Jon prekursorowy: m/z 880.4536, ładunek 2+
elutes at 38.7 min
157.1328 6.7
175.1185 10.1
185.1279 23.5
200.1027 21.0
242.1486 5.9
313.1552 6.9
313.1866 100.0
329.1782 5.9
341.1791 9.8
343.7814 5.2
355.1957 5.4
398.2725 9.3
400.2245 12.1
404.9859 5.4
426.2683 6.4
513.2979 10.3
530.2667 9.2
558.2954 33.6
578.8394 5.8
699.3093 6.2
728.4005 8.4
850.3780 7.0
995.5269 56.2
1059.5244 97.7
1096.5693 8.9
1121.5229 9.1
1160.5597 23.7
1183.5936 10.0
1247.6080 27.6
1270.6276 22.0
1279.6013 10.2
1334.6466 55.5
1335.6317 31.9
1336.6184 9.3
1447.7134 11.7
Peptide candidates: {"LAQLSSTPSM[Oxidation]GISAGPAR": "confident, 99%"}
Chemical formula: C73H126N22O26S
Bonds covered: 10 of 17
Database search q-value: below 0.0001
Protein: Dihydrolipoyl dehydrogenase (Pden_4760, A1BBC7)
Location: 64-81
Organism: Paracoccus denitrificans
Measured neutral mass: 1758.893 Da
Residues whose order the peaks leave open: L1-A2, P8-M10, G11-I12, S13-A14, G15-A17
Explained peaks: 157.1328 [a2+], 175.1185 [y1+], 185.1279 [b2+], 200.1027 [int. AQ], 242.1486 [int. QL], 313.1866 [b3+], 329.1782 [int. QLS], 398.2725 [a4+], 400.2245 [y4+], 426.2683 [b4+], 513.2979 [b5+], 530.2667 [y11++], 558.2954 [y6+], 728.4005 [y8+], 995.5269 [y11-CH4SO+], 1059.5244 [y11+], 1096.5693 [y12-CH4SO+], 1160.5597 [y12+], 1247.6080 [y13+], 1270.6276 [y14-CH4SO+], 1334.6466 [y14+], 1447.7134 [y15+]

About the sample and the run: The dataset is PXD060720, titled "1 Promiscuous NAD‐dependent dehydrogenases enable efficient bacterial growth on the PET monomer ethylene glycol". The origin of the sample is Paracoccus denitrificans SD1. The sample: material: cells. The peptides come from proteins digested with trypsin. The peptide ions were fragmented by HCD; the mass spectrometer was Orbitrap Exploris 480.